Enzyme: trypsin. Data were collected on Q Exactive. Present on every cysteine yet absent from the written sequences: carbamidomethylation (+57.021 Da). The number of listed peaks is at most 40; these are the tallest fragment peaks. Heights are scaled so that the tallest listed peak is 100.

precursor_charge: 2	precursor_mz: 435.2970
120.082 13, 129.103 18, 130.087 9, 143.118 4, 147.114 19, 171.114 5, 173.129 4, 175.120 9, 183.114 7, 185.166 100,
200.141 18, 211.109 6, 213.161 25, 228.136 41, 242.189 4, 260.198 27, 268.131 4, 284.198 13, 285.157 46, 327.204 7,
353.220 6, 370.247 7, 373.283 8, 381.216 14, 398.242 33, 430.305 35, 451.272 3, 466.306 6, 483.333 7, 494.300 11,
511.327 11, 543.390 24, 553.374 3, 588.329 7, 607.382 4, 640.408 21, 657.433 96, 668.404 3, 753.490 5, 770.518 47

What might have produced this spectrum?
VLNLGLLK
Certainty: very strong

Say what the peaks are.
129.103 = y1-H2O; 130.087 = y1-NH3; 143.118 = internal-LG-CO; 147.114 = y1; 171.114 = internal-LG; 185.166 = a2; 200.141 = internal-LN-CO; 213.161 = b2; 228.136 = internal-LN; 242.189 = y2-H2O; 260.198 = y2; 284.198 = internal-LGL; 285.157 = internal-NLG; 327.204 = b3; 373.283 = y3; 398.242 = internal-LNLG; 430.305 = y4; 543.390 = y5; 640.408 = y6-NH3; 657.433 = y6; 753.490 = y7-NH3; 770.518 = y7